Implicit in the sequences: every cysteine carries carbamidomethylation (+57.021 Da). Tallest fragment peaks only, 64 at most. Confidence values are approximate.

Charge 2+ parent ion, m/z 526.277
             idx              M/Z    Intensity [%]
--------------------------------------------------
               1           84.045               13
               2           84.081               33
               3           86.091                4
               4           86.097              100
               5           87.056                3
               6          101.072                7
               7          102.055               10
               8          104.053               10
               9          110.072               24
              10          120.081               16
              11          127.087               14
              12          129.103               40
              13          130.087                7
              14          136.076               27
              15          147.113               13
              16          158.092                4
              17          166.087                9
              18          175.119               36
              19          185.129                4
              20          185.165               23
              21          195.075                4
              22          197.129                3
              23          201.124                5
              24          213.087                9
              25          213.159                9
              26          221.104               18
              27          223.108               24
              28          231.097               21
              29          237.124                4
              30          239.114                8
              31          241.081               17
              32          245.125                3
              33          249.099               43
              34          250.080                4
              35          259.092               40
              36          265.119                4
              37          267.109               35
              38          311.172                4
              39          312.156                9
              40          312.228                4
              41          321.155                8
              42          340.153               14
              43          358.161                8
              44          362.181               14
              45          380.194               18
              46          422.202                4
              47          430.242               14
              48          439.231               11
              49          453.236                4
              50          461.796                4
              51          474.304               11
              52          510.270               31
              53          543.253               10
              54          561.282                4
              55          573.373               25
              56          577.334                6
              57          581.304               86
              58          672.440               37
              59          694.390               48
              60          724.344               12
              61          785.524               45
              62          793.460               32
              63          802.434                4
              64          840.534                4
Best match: EEVIAATYR
Confidence: 99%
Mods: none
Elemental formula: C46H74N12O16
Monoisotopic mass: 1050.5346 Da
Bond coverage: 6 of 8
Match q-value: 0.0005
Protein: Dihydropyrimidine dehydrogenase [NADP(+)] (DPMN_064055, A0A9D4CCY5)
Peaks accounted for: 84.045 immonium E-H2O, 86.097 immonium L/I, 102.055 a1+, 136.076 immonium Y, 158.092 y1-NH3+, 175.119 y1+, 185.129 int. IA, 185.165 int. VI-CO, 213.159 int. VI, 231.097 a2+, 237.124 int. TY-CO, 241.081 b2-H2O+, 259.092 b2+, 265.119 int. TY, 321.155 y2-NH3+, 340.153 b3-H2O+, 358.161 b3+, 422.202 y3-NH3+, 439.231 y3+, 453.236 b4-H2O+, 510.270 y4+, 581.304 y5+, 694.390 y6+, 793.460 y7+

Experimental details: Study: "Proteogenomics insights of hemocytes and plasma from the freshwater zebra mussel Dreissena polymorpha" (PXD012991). Source organism: Dreissena polymorpha. Peptides were produced with trypsin as the protease. What were the spectra measured on? Q Exactive.